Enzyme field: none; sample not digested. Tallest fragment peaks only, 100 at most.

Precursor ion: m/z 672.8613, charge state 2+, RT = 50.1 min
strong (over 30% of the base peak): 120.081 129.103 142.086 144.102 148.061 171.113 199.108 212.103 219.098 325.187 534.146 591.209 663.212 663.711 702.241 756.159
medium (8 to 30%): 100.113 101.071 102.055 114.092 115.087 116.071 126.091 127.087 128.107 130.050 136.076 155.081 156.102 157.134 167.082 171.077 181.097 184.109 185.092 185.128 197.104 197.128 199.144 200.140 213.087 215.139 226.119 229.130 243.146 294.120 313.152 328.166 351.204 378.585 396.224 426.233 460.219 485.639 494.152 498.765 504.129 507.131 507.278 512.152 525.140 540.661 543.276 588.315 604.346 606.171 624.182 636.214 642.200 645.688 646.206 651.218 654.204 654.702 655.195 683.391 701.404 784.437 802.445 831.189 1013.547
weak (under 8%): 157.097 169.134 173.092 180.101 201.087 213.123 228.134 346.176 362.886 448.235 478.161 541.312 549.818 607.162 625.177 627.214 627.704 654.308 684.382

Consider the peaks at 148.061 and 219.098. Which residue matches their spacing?
The two peaks differ by 71.037; this matches alanine (A), residue mass 71.037.

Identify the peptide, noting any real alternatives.
PTFNKITPNLAE
Assignment confidence: firm, 99%

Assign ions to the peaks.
{"148.061": "y1+", "219.098": "y2+", "543.276": "y5+", "199.108": "b2+", "346.176": "b3+", "460.219": "b4+", "588.315": "b5+", "701.404": "b6+", "351.204": "b6++", "802.445": "b7+", "1013.547": "b9+", "507.278": "b9++", "130.050": "y1-H2O+", "201.087": "y2-H2O+", "181.097": "b2-H2O+", "328.166": "b3-H2O+", "683.391": "b6-H2O+", "784.437": "b7-H2O+", "498.765": "b9-NH3++", "171.113": "a2+", "313.152": "TPN internal", "325.187": "PNL internal", "396.224": "PNLA internal", "426.233": "ITPN internal", "102.055": "imm. E", "120.081": "imm. F"}

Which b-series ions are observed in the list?
b2, b3, b4, b5, b6, b7 and b9.